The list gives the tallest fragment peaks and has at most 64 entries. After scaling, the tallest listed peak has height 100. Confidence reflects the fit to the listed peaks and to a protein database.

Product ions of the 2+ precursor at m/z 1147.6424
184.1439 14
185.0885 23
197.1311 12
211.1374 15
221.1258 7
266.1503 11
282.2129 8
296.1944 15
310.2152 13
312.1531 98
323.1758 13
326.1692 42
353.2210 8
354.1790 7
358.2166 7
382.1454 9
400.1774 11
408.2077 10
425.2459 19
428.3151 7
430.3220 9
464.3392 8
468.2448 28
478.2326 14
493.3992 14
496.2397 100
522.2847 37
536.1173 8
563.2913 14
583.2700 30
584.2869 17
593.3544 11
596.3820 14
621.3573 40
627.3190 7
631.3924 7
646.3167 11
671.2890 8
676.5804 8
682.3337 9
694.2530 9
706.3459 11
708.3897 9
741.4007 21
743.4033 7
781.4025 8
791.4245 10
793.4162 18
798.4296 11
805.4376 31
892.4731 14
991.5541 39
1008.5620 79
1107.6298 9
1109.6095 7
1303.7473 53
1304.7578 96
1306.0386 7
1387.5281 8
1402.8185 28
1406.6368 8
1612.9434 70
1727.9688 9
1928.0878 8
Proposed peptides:
1) VSPSPVDPIVPVVPIGPPPAGFR (prob. 0.90)
Modifications: none | Calculated monoisotopic mass: 2293.2834 Da | Cleavages seen: 9 of 22 | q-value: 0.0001 | Neutral mass: 2293.270 Da | Residues the ladder does not order: V1-P5, P8-I9, P11-V12, P14-I15, P17-R23
Peaks accounted for: 496.2397 -> internal-PSPVD; 312.1531 -> internal-PVD; 1008.5620 -> y10; 1612.9434 -> y16; 1303.7473 -> y13; 326.1692 -> internal-DPI; 621.3573 -> internal-PVDPIV; 991.5541 -> b10; 468.2448 -> b5; 1402.8185 -> y14; 741.4007 -> y7; 296.1944 -> internal-VPV; 892.4731 -> b9; 798.4296 -> y8; 266.1503 -> b3-H2O; 1727.9688 -> y17; 1107.6298 -> y11; 682.3337 -> b7; 781.4025 -> y8-NH3; 627.3190 -> y6-NH3

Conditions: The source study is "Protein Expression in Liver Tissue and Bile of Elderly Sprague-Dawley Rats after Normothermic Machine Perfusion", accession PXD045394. Biological source: Rattus norvegicus. Conditions of this sample: strain: Sprague-Dawley; material: liver tissue. Proteins were proteolysed with trypsin. Instrument of acquisition: impact II.